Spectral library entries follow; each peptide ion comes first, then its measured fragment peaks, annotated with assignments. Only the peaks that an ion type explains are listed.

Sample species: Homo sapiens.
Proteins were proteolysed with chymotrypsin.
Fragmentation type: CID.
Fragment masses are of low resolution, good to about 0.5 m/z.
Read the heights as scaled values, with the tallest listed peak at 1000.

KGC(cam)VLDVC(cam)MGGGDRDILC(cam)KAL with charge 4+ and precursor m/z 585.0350
466.77, 318 b8++
522.93, 121 y14+++
532.42, 127 b9++
560.87, 191 b10++
604.44, 93 y5
638.08, 1000 y12++
673.42, 167 b6
674.28, 72 b6 isotope
703.66, 536 y13++
772.33, 135 b7
783.63, 202 y14++
890.69, 99 y16++
932.45, 87 b8
Estimated confidence: 99%

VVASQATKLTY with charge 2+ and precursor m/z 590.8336
182.06, 108 y1
199.12, 63 b2
283.18, 312 y2
396.25, 99 y3
500.41, 1000 b10++
524.47, 146 y4
539.39, 59 b6-NH3
581.89, 626 precursor-H2O++
625.29, 72 y5
657.34, 109 b7
696.34, 57 y6
785.43, 131 b8
898.55, 399 b9
899.58, 245 b9 isotope
982.67, 121 y9 or b10-NH3
999.60, 427 b10
1000.58, 155 b10 isotope
Estimated confidence: 99%